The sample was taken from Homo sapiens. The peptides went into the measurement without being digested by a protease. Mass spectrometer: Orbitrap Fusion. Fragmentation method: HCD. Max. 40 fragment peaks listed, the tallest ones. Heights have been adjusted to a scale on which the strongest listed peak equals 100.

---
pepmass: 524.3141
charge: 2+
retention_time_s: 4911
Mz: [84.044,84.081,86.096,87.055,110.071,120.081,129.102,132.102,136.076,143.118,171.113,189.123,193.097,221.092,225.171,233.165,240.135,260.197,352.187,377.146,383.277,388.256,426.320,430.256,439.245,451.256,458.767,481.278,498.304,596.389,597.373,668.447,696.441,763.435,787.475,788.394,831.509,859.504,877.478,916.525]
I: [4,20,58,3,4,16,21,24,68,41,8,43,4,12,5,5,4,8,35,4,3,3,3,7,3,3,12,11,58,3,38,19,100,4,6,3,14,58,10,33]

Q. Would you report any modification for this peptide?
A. No, none.

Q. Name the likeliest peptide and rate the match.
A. RILDTFLGL
ID confidence: strong, 95%

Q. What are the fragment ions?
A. 132.102 = y1, 189.123 = y2, 383.277 = b3, 498.304 = b4, 859.504 = b7, 430.256 = b7²⁺, 916.525 = b8, 458.767 = b8²⁺, 481.278 = b4-NH3, 831.509 = a7, 86.096 = imm. L/I, 120.081 = imm. F
Looks chimeric with: GLNDFIQKI [z=2] - 171.113 = b2, 260.197 = y2, 388.256 = y3, 763.435 = y6, 788.394 = b7, 877.478 = y7